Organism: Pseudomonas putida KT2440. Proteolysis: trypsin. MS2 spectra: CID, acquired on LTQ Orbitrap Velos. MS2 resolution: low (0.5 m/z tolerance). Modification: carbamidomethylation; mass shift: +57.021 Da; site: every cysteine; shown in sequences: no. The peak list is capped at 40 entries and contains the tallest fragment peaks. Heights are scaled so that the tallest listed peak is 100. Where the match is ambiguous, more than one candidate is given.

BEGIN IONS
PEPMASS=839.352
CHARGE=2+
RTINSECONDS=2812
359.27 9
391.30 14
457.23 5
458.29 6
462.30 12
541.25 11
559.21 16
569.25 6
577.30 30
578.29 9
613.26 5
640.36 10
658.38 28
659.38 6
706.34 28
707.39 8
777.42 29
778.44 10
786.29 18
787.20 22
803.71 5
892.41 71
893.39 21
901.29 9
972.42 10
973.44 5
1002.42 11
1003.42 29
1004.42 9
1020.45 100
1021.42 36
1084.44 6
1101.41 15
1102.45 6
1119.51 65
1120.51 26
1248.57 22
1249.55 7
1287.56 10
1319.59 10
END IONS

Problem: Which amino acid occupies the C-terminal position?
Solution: R, arginine.

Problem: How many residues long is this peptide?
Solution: 15 residues long.

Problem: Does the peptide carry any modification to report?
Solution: Negative.

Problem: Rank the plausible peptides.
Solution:
  GWDAEVQDAEDASER	0.99

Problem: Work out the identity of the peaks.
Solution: y3 (391.30), y4 (462.30), y5 (577.30), y6 (706.34), y7 (777.42), y8 (892.41), y9 (1020.45), y10 (1119.51), y11 (1248.57), y12 (1319.59), b3 (359.27), b5 (559.21), b6 (658.38), b7 (786.29), b8 (901.29), b9 (972.42), b10 (1101.41), b12 (1287.56), y9-H2O (1002.42), y9-NH3 (1003.42), b5-H2O (541.25), b6-H2O (640.36), b10-NH3 (1084.44), y5 isotope (578.29), b6 isotope (659.38), y6 isotope (707.39), y7 isotope (778.44), y8 isotope (893.39), b9 isotope (973.44), y9-NH3 isotope (1004.42), y9 isotope (1021.42), y10 isotope (1120.51), y11 isotope (1249.55)

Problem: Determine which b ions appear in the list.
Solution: b3, b5, b6, b7, b8, b9, b10 and b12.

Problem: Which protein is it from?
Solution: Glycosyl transferase, group 1 family protein (PP_3139, Q88I62), residues 39 to 53.

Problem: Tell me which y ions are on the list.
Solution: y3, y4, y5, y6, y7, y8, y9, y10, y11 and y12.

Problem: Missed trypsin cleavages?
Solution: No.